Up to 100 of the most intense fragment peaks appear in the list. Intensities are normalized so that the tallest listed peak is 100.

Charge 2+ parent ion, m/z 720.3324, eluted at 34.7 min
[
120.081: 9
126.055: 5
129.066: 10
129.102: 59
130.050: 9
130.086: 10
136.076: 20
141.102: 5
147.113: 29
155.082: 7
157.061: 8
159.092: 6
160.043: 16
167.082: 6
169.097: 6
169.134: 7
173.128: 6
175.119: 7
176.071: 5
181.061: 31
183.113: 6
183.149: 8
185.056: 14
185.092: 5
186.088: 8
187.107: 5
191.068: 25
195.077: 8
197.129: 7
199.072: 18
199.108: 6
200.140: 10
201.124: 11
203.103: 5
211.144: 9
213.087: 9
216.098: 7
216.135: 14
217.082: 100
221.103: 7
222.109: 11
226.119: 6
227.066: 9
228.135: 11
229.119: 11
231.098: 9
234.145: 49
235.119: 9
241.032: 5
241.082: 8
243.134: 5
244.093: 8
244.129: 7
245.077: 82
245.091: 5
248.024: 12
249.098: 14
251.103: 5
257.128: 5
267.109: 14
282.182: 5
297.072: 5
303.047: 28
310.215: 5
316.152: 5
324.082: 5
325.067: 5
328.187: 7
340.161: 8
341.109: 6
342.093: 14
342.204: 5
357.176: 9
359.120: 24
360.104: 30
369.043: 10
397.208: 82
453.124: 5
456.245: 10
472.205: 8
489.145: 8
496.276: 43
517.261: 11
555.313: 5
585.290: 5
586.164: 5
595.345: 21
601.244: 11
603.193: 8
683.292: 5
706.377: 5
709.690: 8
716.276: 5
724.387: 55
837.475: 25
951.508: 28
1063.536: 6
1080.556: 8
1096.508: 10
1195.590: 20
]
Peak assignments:
129.102  y1-H2O
130.086  y1-NH3
136.076  imm(Y)
147.113  y1
200.140  internal NI-CO
201.124  internal EV-CO
216.098  internal EN-CO
216.135  y2-H2O
217.082  a2
227.066  b2-H2O
228.135  internal NI
229.119  internal EV
234.145  y2
243.134  internal IE
244.093  internal EN
245.077  b2
251.103  internal YS
328.187  internal EVV
341.109  internal DEN-H2O
342.093  b3-H2O
342.204  internal IEV
357.176  internal ENI
359.120  internal DEN
360.104  b3
397.208  y3
456.245  internal NIEV
472.205  internal DENI
489.145  b4
496.276  y4
586.164  b5-NH3
595.345  y5
603.193  b5
706.377  y6-H2O
716.276  b6
724.387  y6
837.475  y7
951.508  y8
1063.536  y9-NH3
1080.556  y9
1195.590  y10
Peptide matches:
1. DEDENIEVVYSK, probability 99%
PTMs: none | Elemental formula: C61H94N14O26 | Monoisotopic mass: 1438.6464 Da | Share of listed intensity explained: 63% | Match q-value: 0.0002 | Source protein: Eukaryotic translation initiation factor 5 (EIF5, P55010) | Taxon: Homo sapiens | Neutral mass: 1438.650 Da | Order taken from the database: D1-E2

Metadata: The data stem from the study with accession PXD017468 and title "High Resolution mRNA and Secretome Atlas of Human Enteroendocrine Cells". The sample was taken from Homo sapiens. Recorded for this sample: material: organoid conditioned medium; treatment: forskolin; dose: 10 µM; time: 24 h secretion after 5 days differentiation; extract: 10 kDa filtrate, endogenous peptides. For digestion, trypsin was used. MS/MS on Q Exactive HF, fragmentation by HCD.